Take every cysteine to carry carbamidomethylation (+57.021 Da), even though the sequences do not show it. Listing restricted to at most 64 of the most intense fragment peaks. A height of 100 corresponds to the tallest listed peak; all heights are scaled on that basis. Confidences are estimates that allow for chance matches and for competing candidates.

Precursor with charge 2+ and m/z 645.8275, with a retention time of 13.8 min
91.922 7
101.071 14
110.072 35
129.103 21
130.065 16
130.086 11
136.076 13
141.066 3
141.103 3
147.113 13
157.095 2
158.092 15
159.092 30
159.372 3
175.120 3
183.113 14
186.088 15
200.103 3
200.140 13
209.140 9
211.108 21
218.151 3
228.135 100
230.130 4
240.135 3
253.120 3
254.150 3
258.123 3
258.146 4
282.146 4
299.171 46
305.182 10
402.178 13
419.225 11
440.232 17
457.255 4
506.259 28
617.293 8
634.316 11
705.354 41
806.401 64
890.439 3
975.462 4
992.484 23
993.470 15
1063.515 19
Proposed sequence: INAWTAQSNSAK
Estimated probability: 0.99
Mods: none; Formula: C55H87N17O19; Precursor mass error: +3.1 ppm; Share of listed intensity explained: 76%; Bond coverage: 10 of 11; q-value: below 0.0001; Taxon: Mus musculus; Stretches of unproven order: I1-N2
Peaks accounted for:
101.071: Q immonium
129.103: y1-H2O
130.086: y1-NH3
147.113: y1
158.092: internal NA-CO
159.092: W immonium
186.088: internal NA
200.103: internal AQ
200.140: a2
211.108: b2-NH3
218.151: y2
228.135: b2
230.130: internal AW-CO
258.123: internal AW
282.146: b3-NH3
299.171: b3
305.182: y3
419.225: y4
506.259: y5
617.293: y6-NH3
634.316: y6
705.354: y7
806.401: y8
975.462: y9-NH3
992.484: y9
1063.515: y10

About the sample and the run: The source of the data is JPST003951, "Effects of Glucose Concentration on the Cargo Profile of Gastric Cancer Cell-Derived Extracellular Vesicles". The biological material was derived from Mus musculus. The sample: strain: GAN-KP gastric cancer cells; material: extracellular vesicles from conditioned medium. The sample was digested using trypsin. The experiment used Q Exactive as its mass spectrometer.